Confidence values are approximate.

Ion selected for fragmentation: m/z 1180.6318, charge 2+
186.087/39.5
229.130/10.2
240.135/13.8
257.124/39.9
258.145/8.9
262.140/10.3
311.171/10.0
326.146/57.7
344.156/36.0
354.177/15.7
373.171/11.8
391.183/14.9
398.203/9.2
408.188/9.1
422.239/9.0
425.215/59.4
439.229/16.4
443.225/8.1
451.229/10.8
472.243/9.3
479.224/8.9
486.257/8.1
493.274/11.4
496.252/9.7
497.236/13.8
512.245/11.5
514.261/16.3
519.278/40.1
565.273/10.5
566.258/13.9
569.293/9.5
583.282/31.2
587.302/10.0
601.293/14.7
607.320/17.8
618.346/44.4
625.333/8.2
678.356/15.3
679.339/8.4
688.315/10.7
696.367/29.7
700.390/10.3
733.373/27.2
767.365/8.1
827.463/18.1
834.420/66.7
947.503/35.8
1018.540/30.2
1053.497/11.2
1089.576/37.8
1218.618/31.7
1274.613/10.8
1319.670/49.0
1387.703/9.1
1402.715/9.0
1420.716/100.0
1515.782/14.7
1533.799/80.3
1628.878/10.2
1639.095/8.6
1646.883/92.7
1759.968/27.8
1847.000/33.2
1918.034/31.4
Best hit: NAASVASILLTTEAAITDVKEDK (99%)
Mods: none
Monoisotopic mass: 2359.2482 Da
Precursor mass error: +0.3 ppm
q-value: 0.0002
Protein's organism: Chlorobaculum tepidum
Measured neutral mass: 2359.249 Da
Cleavage: one end was not made by the enzyme
Order taken from the database: N1-A2, D22-K23
Peak assignments: {"b2": 186.09, "a3": 229.13, "internal-KE-H2O": 240.14, "b3": 257.12, "internal-KE": 258.15, "y2": 262.14, "b4-H2O": 326.15, "b4": 344.16, "y3-H2O": 373.17, "y3": 391.18, "b5-H2O": 425.22, "b5": 443.23, "internal-DVKE": 472.24, "b6-H2O": 496.25, "b6-NH3": 497.24, "b6": 514.26, "y4": 519.28, "b7-H2O": 583.28, "b7": 601.29, "y5": 618.35, "b8-H2O": 696.37, "y6": 733.37, "b9": 827.46, "y7": 834.42, "y8": 947.50, "y9": 1018.54, "y10": 1089.58, "y11": 1218.62, "y12": 1319.67, "y13-H2O": 1402.72, "y13": 1420.72, "y14-H2O": 1515.78, "y14": 1533.80, "y15-H2O": 1628.88, "y15": 1646.88, "y16": 1759.97, "y17": 1847.00, "y18": 1918.03}

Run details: Sample origin: Chlorobaculum tepidum TLS. Sample conditions: material: whole cell lysate; time: 40 hours post incubation. Peptides were produced with trypsin as the protease. Precursors were fragmented using HCD.